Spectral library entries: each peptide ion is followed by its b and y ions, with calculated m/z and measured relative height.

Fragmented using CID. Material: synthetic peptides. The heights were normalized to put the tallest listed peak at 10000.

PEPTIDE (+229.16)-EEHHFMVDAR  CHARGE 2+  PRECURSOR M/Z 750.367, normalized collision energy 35
246.1561 / 4099 = y2
359.2128 / 1000 = b1
361.1830 / 300 = y3
455.2245 / 800 = b5^2
460.2514 / 600 = y4
488.2554 / 1700 = b2
506.7427 / 300 = y8^2
520.7447 / 800 = b6^2
570.2789 / 400 = b7^2
571.2640 / 200 = y9^2
591.2919 / 600 = y5
625.3143 / 1600 = b3
627.7924 / 1400 = b8^2
663.3109 / 1200 = b9^2
738.3604 / 1200 = y6
762.3732 / 1000 = b4
875.4193 / 1700 = y7
909.4417 / 1100 = b5
1012.4781 / 2100 = y8
1040.4822 / 500 = b6
1139.5505 / 600 = b7
1141.5208 / 1000 = y9
1254.5775 / 10000 = b8
1325.6146 / 600 = b9

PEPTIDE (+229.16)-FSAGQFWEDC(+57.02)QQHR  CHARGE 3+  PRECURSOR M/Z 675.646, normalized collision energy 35
312.1779 / 1600 = y2
364.6665 / 2000 = y5^2
377.2386 / 400 = b1
422.1799 / 1899 = y6^2
440.2365 / 1700 = y3
464.2707 / 600 = b2
486.7012 / 1000 = y7^2
535.3077 / 1801 = b3
568.2950 / 1500 = y4
579.7409 / 3301 = y8^2
592.3292 / 1899 = b4
653.2751 / 2600 = y9^2
720.3878 / 8999 = b5
728.3257 / 2300 = y5
745.8151 / 300 = y11^2
781.3337 / 200 = y12^2
824.8497 / 200 = y13^2
843.3526 / 6099 = y6
867.4562 / 10000 = b6
925.9095 / 2400 = b13^2
972.3952 / 5298 = y7
1053.5355 / 1700 = b7
1158.4745 / 1899 = y8
1182.5781 / 1300 = b8
1297.6051 / 1200 = b9
1305.5430 / 300 = y9

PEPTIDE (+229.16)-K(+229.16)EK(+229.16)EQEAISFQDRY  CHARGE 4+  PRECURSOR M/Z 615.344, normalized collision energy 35
294.2177 / 200 = b1^2
338.1823 / 2000 = y2
358.7390 / 800 = b2^2
401.5952 / 2400 = b4^3
408.1878 / 100 = y6^2
444.2814 / 1700 = b5^3
453.2092 / 400 = y3
464.7298 / 100 = y7^2
487.2956 / 8398 = b6^3
500.2484 / 200 = y8^2
510.9747 / 10000 = b7^3
537.3679 / 400 = b3^2
548.6694 / 5601 = b8^3
564.7697 / 400 = y9^2
577.6801 / 3000 = b9^3
581.2678 / 1300 = y4
587.4281 / 1000 = b1
601.8892 / 600 = b4^2
626.7028 / 500 = b10^3
665.9185 / 400 = b5^2
669.3890 / 600 = b11^3
693.3203 / 100 = y11^2
707.7313 / 6899 = b12^3
716.4707 / 600 = b2
728.3362 / 1400 = y5
730.4398 / 1300 = b6^2
759.7651 / 200 = b13^3
765.9584 / 3201 = b7^2
815.3682 / 3501 = y6
822.5004 / 1500 = b8^2
866.0164 / 600 = b9^2
871.9492 / 500 = y12^2
928.4523 / 1000 = y7
936.4705 / 200 = y13^2
939.5506 / 100 = b10^2
999.4894 / 800 = y8
1073.7286 / 500 = b3
1128.5320 / 200 = y9
1256.5906 / 200 = y10

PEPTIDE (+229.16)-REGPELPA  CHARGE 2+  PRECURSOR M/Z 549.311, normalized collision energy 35
187.1077 / 2300 = y2
300.1918 / 400 = y3
335.1977 / 800 = b4^2
386.2713 / 1700 = b1
399.7190 / 10000 = b5^2
456.2610 / 5298 = b6^2
504.7874 / 2700 = b7^2
515.3139 / 700 = b2
526.2871 / 500 = y5
572.3354 / 300 = b3
583.3086 / 100 = y6
798.4307 / 2800 = b5
911.5148 / 4800 = b6

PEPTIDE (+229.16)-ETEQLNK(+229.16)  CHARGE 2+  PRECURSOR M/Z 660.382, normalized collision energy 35
359.2128 / 6001 = b1
366.2343 / 100 = y4^2
376.2757 / 4500 = y1
430.7556 / 100 = y5^2
460.2605 / 3501 = b2
490.3187 / 8599 = y2
589.3031 / 10000 = b3
603.4027 / 5898 = y3
717.3616 / 6099 = b4
731.4613 / 8799 = y4
830.4457 / 7300 = b5
860.5039 / 4800 = y5
944.4886 / 5000 = b6
961.5516 / 9902 = y6

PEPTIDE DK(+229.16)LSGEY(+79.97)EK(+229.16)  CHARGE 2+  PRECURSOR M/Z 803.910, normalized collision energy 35
376.2757 / 1400 = y1
430.2398 / 100 = b6^2
473.2921 / 700 = b2
505.3183 / 500 = y2
551.7546 / 200 = b7^2
567.7677 / 200 = y7^2
586.3762 / 700 = b3
616.2759 / 200 = b8^2
673.4082 / 800 = b4
730.4297 / 700 = b5
746.3967 / 10000 = y8^2
748.3480 / 1400 = y3
859.4723 / 400 = b6
877.3906 / 200 = y4
934.4120 / 600 = y5
1021.4441 / 800 = y6
1102.5020 / 200 = b7
1134.5282 / 600 = y7
1231.5446 / 500 = b8